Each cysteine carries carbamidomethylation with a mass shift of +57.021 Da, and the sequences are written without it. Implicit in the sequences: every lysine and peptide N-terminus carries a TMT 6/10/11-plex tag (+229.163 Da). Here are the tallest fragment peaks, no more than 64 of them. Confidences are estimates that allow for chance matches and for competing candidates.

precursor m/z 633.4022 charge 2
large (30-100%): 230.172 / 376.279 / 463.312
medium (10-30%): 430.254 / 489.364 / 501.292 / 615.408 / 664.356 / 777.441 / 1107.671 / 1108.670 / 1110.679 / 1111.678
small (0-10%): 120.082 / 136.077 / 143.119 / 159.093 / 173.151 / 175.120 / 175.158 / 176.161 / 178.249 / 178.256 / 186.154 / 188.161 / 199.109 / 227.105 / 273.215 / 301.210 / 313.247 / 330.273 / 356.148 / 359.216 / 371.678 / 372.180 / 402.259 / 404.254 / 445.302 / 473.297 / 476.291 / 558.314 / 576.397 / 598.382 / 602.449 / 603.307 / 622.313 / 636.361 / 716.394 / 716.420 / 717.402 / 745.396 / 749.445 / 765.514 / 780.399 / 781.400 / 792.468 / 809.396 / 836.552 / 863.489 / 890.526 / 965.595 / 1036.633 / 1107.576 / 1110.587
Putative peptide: AEAYLLK [0.99]
Modified residues: only the fixed ones; Bond coverage: 6 of 6; Protein match: Major membrane immunogen, membrane-anchored lipoprotein (Dhaf_1503, B8FP30); Order not fixed by the main ion series: none
Assignments:
376.279	y1 +K
489.364	y2 +L
602.449	y3 +L
765.514	y4 +Y
836.552	y5 +A
965.595	y6 +E
301.210	b1 +A
430.254	b2 +E
501.292	b3 +A
664.356	b4 +Y
777.441	b5 +L
890.526	b6 +L
273.215	a1
402.259	a2
473.297	a3
636.361	a4
749.445	a5
136.077	immonium Y
230.172	whole tag

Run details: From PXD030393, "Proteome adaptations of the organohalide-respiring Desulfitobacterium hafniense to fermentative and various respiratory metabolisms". Species of origin: Desulfitobacterium hafniense DCB-2. Experimental condition: strain: DCB-2; material: cells; extract: OFF-Gel peptide fraction; fraction: 01. enzyme=trypsin. Instrument = Orbitrap Fusion Lumos; fragmentation = HCD.